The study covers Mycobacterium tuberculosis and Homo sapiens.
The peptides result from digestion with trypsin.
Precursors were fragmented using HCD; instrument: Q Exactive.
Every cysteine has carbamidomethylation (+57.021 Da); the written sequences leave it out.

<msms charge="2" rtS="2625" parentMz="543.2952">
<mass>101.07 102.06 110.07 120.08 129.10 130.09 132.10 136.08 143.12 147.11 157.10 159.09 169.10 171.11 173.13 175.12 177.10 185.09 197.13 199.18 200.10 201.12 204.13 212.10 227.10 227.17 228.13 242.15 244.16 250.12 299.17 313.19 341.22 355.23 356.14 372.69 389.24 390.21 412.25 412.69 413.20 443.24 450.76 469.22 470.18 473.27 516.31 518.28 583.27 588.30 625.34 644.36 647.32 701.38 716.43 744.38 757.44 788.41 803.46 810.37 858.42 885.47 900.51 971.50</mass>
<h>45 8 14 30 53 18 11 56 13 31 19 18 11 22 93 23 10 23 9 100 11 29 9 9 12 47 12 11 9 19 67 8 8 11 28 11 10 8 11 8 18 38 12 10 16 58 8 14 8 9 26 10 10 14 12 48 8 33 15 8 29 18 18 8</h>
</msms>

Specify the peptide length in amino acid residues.
Length: 11 residues.

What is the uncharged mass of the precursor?
The m/z less the proton mass (1.00728), all multiplied by 2, is 1084.576 Da.

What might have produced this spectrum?
SLPSLDPASAK, probability 99%

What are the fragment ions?
a2+ 173.13, y5+ 473.27, y1-H2O+ 129.10, y9++ 443.24, y8+ 788.41, y1+ 147.11, b2+ 201.12, y1-NH3+ 130.09, PSLD internal 413.20, y9+ 885.47, y7+ 701.38, y5-H2O++ 228.13, y6+ 588.30

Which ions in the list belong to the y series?
y1, y5, y6, y7, y8 and y9.

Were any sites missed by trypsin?
No missed sites.